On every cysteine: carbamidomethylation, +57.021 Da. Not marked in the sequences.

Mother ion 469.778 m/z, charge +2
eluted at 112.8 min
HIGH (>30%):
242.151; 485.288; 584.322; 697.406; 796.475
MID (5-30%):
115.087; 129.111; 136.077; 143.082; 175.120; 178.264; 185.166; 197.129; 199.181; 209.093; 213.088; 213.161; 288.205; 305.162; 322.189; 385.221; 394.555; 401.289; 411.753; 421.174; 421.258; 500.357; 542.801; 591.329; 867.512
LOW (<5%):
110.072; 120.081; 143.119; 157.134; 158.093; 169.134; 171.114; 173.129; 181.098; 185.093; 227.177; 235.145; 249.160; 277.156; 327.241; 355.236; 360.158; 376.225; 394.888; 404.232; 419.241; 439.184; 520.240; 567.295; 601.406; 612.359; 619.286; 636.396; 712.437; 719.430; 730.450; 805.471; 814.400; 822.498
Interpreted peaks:
ion	m/z
y1 +R	175.120
y2 +F	322.189
y3 +V	421.258
y4 +Y	584.322
y5 +L	697.406
y6 +V	796.475
y7 +A	867.512
b2 +AA	143.082
b3 +V	242.151
b4 +L	355.236
y1-NH3	158.093
y2-NH3	305.162
y3-NH3	404.232
y4-NH3	567.295
a2	115.087
a4	327.241
int(AV-CO)	143.119
int(AV)	171.114
int(VL-CO)	185.166
int(VL)	213.161
int(LY-CO)	249.160
int(LY)	277.156
int(VLY)	376.225
imm(F)	120.081
imm(Y)	136.077
Best match: AAVLYVFR
Match probability: 99%
Mods: none
Explained intensity: 61%
Bonds covered: 7 of 7
Observed mass: 937.541 Da
Order taken from the database: none

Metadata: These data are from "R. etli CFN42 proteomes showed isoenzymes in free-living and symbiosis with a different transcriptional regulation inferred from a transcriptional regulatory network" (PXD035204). Taxon: Rhizobium etli CFN 42. Experimental condition: strain: CFN42; material: bacteroids from root nodules; setting: symbiosis with Phaseolus vulgaris; time: 18 days post-inoculation. The digestion used trypsin. These are HCD spectra acquired on LTQ.